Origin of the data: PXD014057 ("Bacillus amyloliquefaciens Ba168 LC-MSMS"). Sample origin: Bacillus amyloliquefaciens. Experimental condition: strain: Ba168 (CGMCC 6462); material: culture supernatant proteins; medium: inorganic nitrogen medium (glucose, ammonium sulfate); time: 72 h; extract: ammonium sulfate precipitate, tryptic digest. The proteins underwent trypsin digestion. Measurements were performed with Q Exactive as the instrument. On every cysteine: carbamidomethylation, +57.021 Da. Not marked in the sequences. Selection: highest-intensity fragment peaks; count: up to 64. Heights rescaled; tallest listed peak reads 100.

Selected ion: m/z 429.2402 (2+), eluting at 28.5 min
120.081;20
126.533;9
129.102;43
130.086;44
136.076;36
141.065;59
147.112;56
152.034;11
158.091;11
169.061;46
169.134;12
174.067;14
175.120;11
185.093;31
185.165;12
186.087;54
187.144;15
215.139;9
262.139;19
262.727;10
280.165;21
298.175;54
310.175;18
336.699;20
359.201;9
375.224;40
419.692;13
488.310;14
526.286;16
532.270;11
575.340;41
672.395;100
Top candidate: ANPSLLDK - high, 99%
Chemical formula: C37H64N10O13
Calculated mass: 856.4654 Da
Mass error: +0.5 ppm
Backbone bonds with an ion: 6 of 7
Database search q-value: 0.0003
From protein: Ribosome-recycling factor (frr, A0A9Q3QH15)
Location: 32-39
Species: Bacillus amyloliquefaciens
Neutral mass: 856.466 Da
Order not fixed by the main ion series: A1-N2
Ion assignments: 672.395 = y6 | 147.112 = y1 | 186.087 = b2 | 298.175 = PSL internal | 169.061 = b2-NH3 | 130.086 = y1-NH3 | 129.102 = y1-H2O | 575.340 = y5 | 375.224 = y3 | 185.093 = PS internal | 280.165 = PSL-H2O internal | 336.699 = y6 2+ | 262.139 = y2 | 526.286 = PSLLD internal | 488.310 = y4 | 158.091 = a2